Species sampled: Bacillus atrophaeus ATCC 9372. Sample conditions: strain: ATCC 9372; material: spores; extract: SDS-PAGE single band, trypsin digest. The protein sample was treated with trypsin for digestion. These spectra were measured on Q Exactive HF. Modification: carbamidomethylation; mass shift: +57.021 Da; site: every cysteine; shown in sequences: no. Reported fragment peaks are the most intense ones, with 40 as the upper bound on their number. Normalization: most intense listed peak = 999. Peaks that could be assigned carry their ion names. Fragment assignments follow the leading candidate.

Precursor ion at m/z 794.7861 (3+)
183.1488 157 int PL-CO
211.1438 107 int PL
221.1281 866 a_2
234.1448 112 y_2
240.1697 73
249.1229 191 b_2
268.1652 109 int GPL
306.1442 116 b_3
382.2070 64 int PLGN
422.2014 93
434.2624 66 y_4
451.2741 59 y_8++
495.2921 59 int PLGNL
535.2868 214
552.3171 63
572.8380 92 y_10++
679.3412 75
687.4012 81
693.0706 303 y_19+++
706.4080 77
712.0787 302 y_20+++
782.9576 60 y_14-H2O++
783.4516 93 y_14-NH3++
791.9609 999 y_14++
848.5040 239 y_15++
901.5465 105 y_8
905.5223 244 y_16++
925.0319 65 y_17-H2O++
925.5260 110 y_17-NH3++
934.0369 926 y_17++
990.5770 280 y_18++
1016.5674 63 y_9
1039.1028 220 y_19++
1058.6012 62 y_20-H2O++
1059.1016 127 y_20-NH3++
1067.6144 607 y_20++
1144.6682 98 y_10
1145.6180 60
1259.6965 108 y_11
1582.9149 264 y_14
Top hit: TFGPLGNLPLIDKDRPTLSLSK
Confidence: confident
Lower-ranked matches: none
Modifications: none | Chemical formula: C108H180N28O32 | Calculated mass: 2381.3318 Da | Precursor mass error: +1.9 ppm | Intensity explained: 91% | Cleavages seen: 13 of 21 | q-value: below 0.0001 | Protein match: Bifunctional cytochrome P450/NADPH--P450 reductase (BATR1942_01195, A0ABN3Z921) | Protein positions: 12-33 | Taxon: Bacillus atrophaeus | Precursor neutral mass: 2381.336 Da